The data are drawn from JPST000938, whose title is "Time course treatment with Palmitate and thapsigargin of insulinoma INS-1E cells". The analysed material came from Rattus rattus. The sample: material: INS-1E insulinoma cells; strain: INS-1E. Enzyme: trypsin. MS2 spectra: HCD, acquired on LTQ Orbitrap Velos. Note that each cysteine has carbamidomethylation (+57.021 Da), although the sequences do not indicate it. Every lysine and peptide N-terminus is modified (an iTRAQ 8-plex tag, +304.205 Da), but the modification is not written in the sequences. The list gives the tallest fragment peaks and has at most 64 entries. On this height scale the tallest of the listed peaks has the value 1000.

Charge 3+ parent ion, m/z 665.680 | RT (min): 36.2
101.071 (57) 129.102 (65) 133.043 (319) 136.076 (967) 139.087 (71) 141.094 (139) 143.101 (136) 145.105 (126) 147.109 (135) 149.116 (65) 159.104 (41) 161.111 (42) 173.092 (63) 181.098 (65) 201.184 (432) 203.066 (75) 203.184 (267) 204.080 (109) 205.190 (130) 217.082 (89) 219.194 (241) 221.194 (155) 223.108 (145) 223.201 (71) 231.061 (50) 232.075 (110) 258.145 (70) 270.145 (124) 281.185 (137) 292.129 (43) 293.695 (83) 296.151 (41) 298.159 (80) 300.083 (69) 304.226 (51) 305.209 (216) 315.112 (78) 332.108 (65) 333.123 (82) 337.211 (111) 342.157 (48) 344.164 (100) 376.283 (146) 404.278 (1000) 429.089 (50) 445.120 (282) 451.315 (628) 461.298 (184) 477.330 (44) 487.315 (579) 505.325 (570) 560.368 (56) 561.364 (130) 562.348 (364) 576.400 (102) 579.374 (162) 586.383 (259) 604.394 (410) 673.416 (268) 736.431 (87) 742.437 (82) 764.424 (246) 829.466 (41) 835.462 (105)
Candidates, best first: {"VTVCATDDSYQK": 0.99}
Mods: only the fixed ones
Theoretical neutral mass: 1994.0240 Da
Protein: Elongation factor for RNA polymerase II (Ell, D4A753)
Precursor neutral mass: 1994.018 Da
Residues whose order the peaks leave open: T6-D8
Peak identities:
451.315 → y1
579.374 → y2
742.437 → y3
829.466 → y4
404.278 → b1
505.325 → b2
604.394 → b3
764.424 → b4
835.462 → b5
561.364 → y2-H2O
562.348 → y2-NH3
487.315 → b2-H2O
586.383 → b3-H2O
376.283 → a1
477.330 → a2
576.400 → a3
736.431 → a4
173.092 → internal AT
203.066 → internal DS
204.080 → internal CA-CO
217.082 → internal TD
231.061 → internal DD
232.075 → internal CA
292.129 → internal YQ
315.112 → internal CAT-H2O
332.108 → internal TDD
333.123 → internal CAT
101.071 → Q immonium
133.043 → C(cam) immonium
136.076 → Y immonium
305.209 → cleaved tag